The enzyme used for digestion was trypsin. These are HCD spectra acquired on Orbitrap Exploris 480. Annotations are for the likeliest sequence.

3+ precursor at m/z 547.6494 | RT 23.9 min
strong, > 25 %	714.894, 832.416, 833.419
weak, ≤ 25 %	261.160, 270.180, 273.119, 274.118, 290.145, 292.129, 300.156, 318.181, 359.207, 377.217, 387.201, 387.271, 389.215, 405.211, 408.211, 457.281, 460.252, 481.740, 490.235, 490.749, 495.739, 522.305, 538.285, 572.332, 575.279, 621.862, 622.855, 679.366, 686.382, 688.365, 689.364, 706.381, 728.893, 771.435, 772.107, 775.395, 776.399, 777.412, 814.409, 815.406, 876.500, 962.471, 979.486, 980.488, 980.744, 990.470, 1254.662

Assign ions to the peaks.
387.271 y(3), 457.281 y(7)++, 572.332 y(9)++, 621.862 y(10)++, 686.382 y(11)++, 714.894 y(12)++, 771.435 y(13)++, 270.180 b(3), 1254.662 b(11), 706.381 y(12)-NH3++, 300.156 internal-LGE

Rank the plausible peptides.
{"VLGEVTEQRLELVR": "near certain, 99%"}
Probably co-isolated: LFGSIDAVDR/2 at m/z 546.79, with 261.160 b(2), 290.145 y(2), 318.181 b(3), 389.215 y(3), 405.211 b(4), 460.252 y(4), 575.279 y(5), 688.365 y(6), 775.395 y(7), 832.416 y(8), 979.486 y(9)